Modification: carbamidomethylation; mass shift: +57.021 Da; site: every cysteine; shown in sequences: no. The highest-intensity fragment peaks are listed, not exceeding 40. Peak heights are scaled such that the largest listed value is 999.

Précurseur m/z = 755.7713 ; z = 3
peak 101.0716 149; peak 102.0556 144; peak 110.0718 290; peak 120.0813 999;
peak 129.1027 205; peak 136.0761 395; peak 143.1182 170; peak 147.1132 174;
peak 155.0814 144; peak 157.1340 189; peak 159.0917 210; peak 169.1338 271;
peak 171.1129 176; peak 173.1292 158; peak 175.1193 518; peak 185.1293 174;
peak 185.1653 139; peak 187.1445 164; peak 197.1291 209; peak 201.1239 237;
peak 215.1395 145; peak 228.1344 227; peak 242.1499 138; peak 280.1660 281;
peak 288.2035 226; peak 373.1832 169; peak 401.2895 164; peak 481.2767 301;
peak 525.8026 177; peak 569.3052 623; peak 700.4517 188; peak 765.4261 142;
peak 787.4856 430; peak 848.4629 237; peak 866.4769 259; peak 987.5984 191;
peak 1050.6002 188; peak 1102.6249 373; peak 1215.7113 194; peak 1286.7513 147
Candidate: RTDPVPVTIALDSLSWLLLR
Match probability: 99%
Modified residues: none
Formula: C104H173N27O29
Theoretical neutral mass: 2264.2893 Da
Precursor error: +1.2 ppm
Explained intensity: 63%
Bonds covered: 13 of 19
From protein: Elongator complex protein 5 (ELP5, Q8TE02)
Protein positions: 97-116
Taxon: Homo sapiens
Neutral mass: 2264.292 Da
Marked peaks:
peak 101.0716 149 (?); peak 102.0556 144 (?); peak 110.0718 290 (?); peak 120.0813 999 (?);
peak 129.1027 205 (?); peak 136.0761 395 (?); peak 143.1182 170 (?); peak 147.1132 174 (?);
peak 155.0814 144 (?); peak 157.1340 189 (int(IA-CO)); peak 159.0917 210 (imm. W); peak 169.1338 271 (int(PV-CO));
peak 171.1129 176 (?); peak 173.1292 158 (int(VT-CO)); peak 175.1193 518 (y1); peak 185.1293 174 (int(IA));
peak 185.1653 139 (?); peak 187.1445 164 (int(TI-CO)); peak 197.1291 209 (int(PV)); peak 201.1239 237 (int(VT));
peak 215.1395 145 (int(TI)); peak 228.1344 227 (?); peak 242.1499 138 (?); peak 280.1660 281 (?);
peak 288.2035 226 (y2); peak 373.1832 169 (b3); peak 401.2895 164 (y3); peak 481.2767 301 (b9-H2O 2+);
peak 525.8026 177 (b10 2+); peak 569.3052 623 (b5); peak 700.4517 188 (y5); peak 765.4261 142 (b7);
peak 787.4856 430 (y6); peak 848.4629 237 (b8-H2O); peak 866.4769 259 (b8); peak 987.5984 191 (y8);
peak 1050.6002 188 (b10); peak 1102.6249 373 (y9); peak 1215.7113 194 (y10); peak 1286.7513 147 (y11)

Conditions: Taxon: Homo sapiens. Sample conditions: material: cells; extract: HLA class I bound peptides (immunoprecipitation); fraction: SCX fraction 3. The fragmentation method was HCD.